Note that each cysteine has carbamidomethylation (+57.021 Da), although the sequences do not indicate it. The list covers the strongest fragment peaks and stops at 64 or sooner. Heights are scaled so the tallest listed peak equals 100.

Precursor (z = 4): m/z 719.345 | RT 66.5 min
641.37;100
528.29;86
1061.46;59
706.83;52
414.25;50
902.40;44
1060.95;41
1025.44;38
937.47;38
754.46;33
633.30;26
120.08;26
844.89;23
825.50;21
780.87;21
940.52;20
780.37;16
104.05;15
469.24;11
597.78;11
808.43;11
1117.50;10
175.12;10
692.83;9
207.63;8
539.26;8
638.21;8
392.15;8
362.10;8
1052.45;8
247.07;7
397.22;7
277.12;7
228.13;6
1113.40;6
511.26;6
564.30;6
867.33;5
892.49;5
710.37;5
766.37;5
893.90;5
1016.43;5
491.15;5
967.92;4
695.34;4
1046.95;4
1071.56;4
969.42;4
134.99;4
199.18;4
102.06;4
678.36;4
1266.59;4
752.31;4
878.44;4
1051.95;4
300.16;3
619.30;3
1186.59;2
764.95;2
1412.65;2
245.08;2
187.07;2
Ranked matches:
* VRNGHMLEPCAFFEDMDALLNPAAR (confident, 99%)
Modified residues: only the fixed ones
Molecular formula: C124H192N36O37S3
Bonds covered: 17 of 24
Protein match: Zinc finger protein with KRAB and SCAN domains 2 (ZKSCAN2, Q63HK3)
Location: 407-431
Organism: Homo sapiens
Order not shown by the fragments: V1-H5, P9-C10, P22-A24
Assignments: 175.12: y1 | 414.25: y4 | 207.63: y4 2+ | 528.29: y5 | 641.37: y6 | 754.46: y7 | 825.50: y8 | 940.52: y9 | 1071.56: y10 | 1186.59: y11 | 564.30: b5 | 695.34: b6 | 808.43: b7 | 937.47: b8 | 469.24: b8 2+ | 597.78: b10 2+ | 633.30: b11 2+ | 1412.65: b12 | 706.83: b12 2+ | 780.37: b13 2+ | 844.89: b14 2+ | 902.40: b15 2+ | 967.92: b16 2+ | 1025.44: b17 2+ | 1060.95: b18 2+ | 1117.50: b19 2+ | 397.22: y4-NH3 | 511.26: y5-NH3 | 893.90: b15-NH3 2+ | 1016.43: b17-H2O 2+ | 1051.95: b18-H2O 2+ | 1052.45: b18-NH3 2+ | 187.07: internal-DA | 228.13: internal-LN | 245.08: internal-ED | 247.07: internal-DM | 277.12: internal-FE | 300.16: internal-DAL | 362.10: internal-DMD | 392.15: internal-FED | 491.15: internal-EDMD | 752.31: internal-PCAFFE | 102.06: immonium E | 104.05: immonium M | 120.08: immonium F | 780.87: b13 2+ M+1 | 1061.46: b18 2+ M+1

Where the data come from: This sample is of Homo sapiens origin. The protease here was trypsin. Fragmented using HCD.